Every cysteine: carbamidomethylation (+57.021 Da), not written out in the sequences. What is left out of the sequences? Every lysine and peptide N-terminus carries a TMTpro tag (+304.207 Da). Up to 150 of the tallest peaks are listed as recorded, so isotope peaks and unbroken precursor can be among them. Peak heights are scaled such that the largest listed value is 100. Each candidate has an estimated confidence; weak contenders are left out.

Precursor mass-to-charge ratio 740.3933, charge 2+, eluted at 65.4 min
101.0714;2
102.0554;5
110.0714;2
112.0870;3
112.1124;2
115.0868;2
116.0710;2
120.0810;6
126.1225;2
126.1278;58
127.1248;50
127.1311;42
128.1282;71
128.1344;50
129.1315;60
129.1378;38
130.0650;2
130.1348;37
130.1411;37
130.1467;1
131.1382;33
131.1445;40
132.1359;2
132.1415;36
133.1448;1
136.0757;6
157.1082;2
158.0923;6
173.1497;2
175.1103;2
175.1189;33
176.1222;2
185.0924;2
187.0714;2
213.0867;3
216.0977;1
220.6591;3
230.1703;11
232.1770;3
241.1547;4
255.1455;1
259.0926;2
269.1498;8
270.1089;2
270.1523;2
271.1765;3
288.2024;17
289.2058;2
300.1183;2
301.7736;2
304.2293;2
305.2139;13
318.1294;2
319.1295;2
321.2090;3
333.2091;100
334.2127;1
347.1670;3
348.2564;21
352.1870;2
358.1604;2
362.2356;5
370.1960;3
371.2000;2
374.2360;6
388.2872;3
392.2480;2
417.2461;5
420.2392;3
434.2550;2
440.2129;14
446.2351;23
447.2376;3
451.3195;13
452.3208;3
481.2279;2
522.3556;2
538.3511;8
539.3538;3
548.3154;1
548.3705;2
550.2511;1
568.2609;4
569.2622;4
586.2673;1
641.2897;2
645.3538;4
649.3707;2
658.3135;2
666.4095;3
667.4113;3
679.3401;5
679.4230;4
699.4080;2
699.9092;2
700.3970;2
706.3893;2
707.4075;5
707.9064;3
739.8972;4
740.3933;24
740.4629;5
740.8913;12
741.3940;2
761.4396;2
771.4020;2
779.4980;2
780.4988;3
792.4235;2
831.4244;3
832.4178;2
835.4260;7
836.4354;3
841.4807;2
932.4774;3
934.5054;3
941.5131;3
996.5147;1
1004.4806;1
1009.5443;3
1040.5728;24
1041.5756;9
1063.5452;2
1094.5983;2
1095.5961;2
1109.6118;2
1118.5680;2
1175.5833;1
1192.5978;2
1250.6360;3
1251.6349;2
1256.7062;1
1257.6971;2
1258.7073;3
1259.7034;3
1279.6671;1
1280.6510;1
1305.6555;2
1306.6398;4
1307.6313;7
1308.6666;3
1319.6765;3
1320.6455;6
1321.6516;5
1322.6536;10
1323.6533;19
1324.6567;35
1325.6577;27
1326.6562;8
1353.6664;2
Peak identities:
mz,ion
102.0554,E immonium
112.0870,R-NH3 immonium
126.1225,tag reporter
126.1278,tag reporter
127.1248,tag reporter
127.1311,tag reporter
128.1282,tag reporter
128.1344,tag reporter
129.1315,tag reporter
129.1378,tag reporter
130.1348,tag reporter
130.1411,tag reporter
130.1467,tag reporter
131.1382,tag reporter
131.1445,tag reporter
132.1359,tag reporter
132.1415,tag reporter
133.1448,tag reporter
157.1082,y1-H2O+
158.0923,y1-NH3+
175.1189,y1+
176.1222,y1+ iso1
271.1765,y2-NH3+
288.2024,y2+
289.2058,y2+ iso1
305.2139,cleaved tag
362.2356,b1+
417.2461,y3+
548.3154,b2+
645.3538,y5+
649.3707,b3+
706.3893,b4+
740.3933,precursor++
740.8913,precursor++ iso1
741.3940,precursor++ iso2
831.4244,y7+
835.4260,b5+
836.4354,b5+ iso1
932.4774,y8+
934.5054,b6+
1063.5452,b7+
1118.5680,y9+
1192.5978,b8+
1305.6555,b9+
Assignment: GWTGEVEELR
Est. probability: 99%
PTMs: only the fixed ones | Chemical formula: C59[13C]7H103N15[15N]2O21 | Calculated monoisotopic mass: 1478.7690 Da | Error: +2.1 ppm | Intensity explained: 56% | Backbone bonds with an ion: 9 of 9 | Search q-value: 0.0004

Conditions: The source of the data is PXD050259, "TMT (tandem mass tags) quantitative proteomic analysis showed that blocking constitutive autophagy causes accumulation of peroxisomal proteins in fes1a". Organism(s): Arabidopsis thaliana. Sample conditions: material: seedlings; medium: MS solid medium. The peptides come from proteins digested with trypsin. The peptide ions were fragmented by HCD; the mass spectrometer was Q Exactive HF.